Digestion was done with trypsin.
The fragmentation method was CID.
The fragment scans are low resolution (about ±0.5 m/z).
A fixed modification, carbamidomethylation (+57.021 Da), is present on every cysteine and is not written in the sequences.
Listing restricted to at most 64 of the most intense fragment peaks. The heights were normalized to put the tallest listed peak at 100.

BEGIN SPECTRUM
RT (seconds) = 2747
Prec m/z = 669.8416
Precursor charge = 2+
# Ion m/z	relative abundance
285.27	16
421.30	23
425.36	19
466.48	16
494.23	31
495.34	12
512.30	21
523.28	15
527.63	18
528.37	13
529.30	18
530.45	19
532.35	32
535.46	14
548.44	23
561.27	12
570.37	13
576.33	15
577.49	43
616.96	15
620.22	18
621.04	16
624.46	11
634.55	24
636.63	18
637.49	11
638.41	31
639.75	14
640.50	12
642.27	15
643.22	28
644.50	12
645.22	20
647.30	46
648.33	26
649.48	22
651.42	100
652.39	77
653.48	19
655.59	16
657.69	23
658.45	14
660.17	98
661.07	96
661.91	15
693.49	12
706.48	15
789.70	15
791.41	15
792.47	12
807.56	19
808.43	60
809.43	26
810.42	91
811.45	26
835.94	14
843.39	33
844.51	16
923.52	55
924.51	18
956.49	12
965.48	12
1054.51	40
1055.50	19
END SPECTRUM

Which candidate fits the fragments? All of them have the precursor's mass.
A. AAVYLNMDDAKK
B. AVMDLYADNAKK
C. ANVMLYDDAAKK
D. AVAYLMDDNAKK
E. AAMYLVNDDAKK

C, namely ANVMLYDDAAKK.

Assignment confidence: near certain
Peaks accounted for:
  285.27 b3
  512.30 b5-NH3
  529.30 b5
  532.35 y5
  577.49 y10++
  634.55 y11++
  647.30 y6
  810.42 y7
  811.45 y7 isotope
  923.52 y8
  924.51 y8 isotope
  965.48 a9
  1054.51 y9
  1055.50 y9 isotope